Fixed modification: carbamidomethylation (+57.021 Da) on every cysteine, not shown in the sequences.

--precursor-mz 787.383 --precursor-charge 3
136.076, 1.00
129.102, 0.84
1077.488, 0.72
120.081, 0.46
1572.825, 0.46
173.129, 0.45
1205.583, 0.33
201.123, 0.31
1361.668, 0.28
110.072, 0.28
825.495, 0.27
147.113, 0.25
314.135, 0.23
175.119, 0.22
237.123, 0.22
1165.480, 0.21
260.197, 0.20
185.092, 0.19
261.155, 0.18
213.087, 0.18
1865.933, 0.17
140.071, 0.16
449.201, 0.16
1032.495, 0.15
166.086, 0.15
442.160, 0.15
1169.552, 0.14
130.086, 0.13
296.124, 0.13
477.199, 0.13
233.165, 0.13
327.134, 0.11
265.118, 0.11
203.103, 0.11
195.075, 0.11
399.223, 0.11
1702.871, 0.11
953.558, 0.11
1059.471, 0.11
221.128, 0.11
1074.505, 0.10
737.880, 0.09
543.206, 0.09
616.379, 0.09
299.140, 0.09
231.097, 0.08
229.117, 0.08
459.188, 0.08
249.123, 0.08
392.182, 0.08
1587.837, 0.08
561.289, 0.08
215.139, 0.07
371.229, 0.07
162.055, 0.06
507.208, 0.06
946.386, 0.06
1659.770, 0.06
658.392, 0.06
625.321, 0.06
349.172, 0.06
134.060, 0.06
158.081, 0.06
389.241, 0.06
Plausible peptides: {"ETTYYDILGVKPNCTTDELK": 0.99}
PTMs: only the fixed ones
Formula: C103H162N24O37S
Calculated monoisotopic mass: 2359.1253 Da
Explained intensity: 48%
Backbone bonds with an ion: 11 of 19
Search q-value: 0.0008
Identified fragments:
136.076, 1.00 = imm(Y)
129.102, 0.84 = y1-H2O
1077.488, 0.72 = y9
120.081, 0.46 = none
1572.825, 0.46 = none
173.129, 0.45 = none
1205.583, 0.33 = y10
201.123, 0.31 = none
1361.668, 0.28 = y12
110.072, 0.28 = none
825.495, 0.27 = none
147.113, 0.25 = y1
314.135, 0.23 = b3-H2O
175.119, 0.22 = none
237.123, 0.22 = none
1165.480, 0.21 = none
260.197, 0.20 = y2
185.092, 0.19 = none
261.155, 0.18 = none
213.087, 0.18 = b2-H2O
1865.933, 0.17 = y16
140.071, 0.16 = none
449.201, 0.16 = none
1032.495, 0.15 = none
166.086, 0.15 = none
442.160, 0.15 = int YYD
1169.552, 0.14 = none
130.086, 0.13 = y1-NH3
296.124, 0.13 = none
477.199, 0.13 = b4-H2O
233.165, 0.13 = none
327.134, 0.11 = none
265.118, 0.11 = none
203.103, 0.11 = a2
195.075, 0.11 = none
399.223, 0.11 = int DILG
1702.871, 0.11 = y15
953.558, 0.11 = none
1059.471, 0.11 = y9-H2O
221.128, 0.11 = none
1074.505, 0.10 = none
737.880, 0.09 = y13²⁺
543.206, 0.09 = int TYYD
616.379, 0.09 = none
299.140, 0.09 = none
231.097, 0.08 = b2
229.117, 0.08 = none
459.188, 0.08 = none
249.123, 0.08 = none
392.182, 0.08 = int YDI
1587.837, 0.08 = y14
561.289, 0.08 = none
215.139, 0.07 = none
371.229, 0.07 = y3-H2O
162.055, 0.06 = none
507.208, 0.06 = none
946.386, 0.06 = none
1659.770, 0.06 = none
658.392, 0.06 = none
625.321, 0.06 = none
349.172, 0.06 = none
134.060, 0.06 = none
158.081, 0.06 = none
389.241, 0.06 = y3

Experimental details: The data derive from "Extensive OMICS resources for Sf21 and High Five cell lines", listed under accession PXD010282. The study covers Spodoptera frugiperda and Trichoplusia ni. Experimental condition: strain: Sf21; material: cells; extract: tryptic peptides, high pH reversed-phase prefractionated; method: MaxQuant Andromeda peak list, HCD FTMS. Digestion protease: trypsin. Peaks come from MaxQuant's processed lists, in which most multiply charged fragments are given as 1+.